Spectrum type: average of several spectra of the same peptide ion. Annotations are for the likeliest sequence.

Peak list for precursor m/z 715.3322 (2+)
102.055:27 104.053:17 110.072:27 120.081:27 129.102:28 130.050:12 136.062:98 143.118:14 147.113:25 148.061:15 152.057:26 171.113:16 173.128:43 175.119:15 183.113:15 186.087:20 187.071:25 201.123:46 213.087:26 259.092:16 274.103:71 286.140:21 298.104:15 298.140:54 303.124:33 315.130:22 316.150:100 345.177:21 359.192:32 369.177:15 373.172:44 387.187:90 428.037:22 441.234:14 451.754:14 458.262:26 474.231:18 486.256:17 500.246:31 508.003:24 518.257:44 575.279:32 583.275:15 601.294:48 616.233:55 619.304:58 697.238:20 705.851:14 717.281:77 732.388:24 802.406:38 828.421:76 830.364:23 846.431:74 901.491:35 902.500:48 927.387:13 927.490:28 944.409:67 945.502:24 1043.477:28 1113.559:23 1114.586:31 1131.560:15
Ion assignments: 147.113 (y(1)); 616.233 (y(6)); 717.281 (y(7)); 830.364 (y(8)); 944.409 (y(9)); 1043.477 (y(10)); 201.123 (b(2)); 316.150 (b(3)); 387.187 (b(4)); 486.256 (b(5)); 129.102 (y(1)-H2O); 518.257 (y(6)-H3PO4); 619.304 (y(7)-H3PO4); 732.388 (y(8)-H3PO4); 846.431 (y(9)-H3PO4); 927.387 (y(9)-NH3); 945.502 (y(10)-H3PO4); 1131.560 (y(12)-H3PO4); 183.113 (b(2)-H2O); 298.140 (b(3)-H2O); 369.177 (b(4)-H2O); 583.275 (b(6)-NH3); 173.128 (a(2)); 359.192 (a(4)); 458.262 (a(5)); 143.118 (int AV-CO); 171.113 (int AV); 187.071 (int DA); 274.103 (int SDA); 286.140 (int DAV); 303.124 (int GGTS); 373.172 (int SDAV)
Top candidate: LSDAVNLTGGTSS[Phospho]K, tentative / LSDAVNLTGGTS[Phospho]SK, doubtful / LSDAVNLTGGT[Phospho]SSK, doubtful
These differ only in where the modification sits.
Protein: Colicin I receptor (cirA, P17315) | Protein positions: 343-356 | Species: Escherichia coli

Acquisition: The sample was obtained from Escherichia coli. Peptides were fragmented with HCD.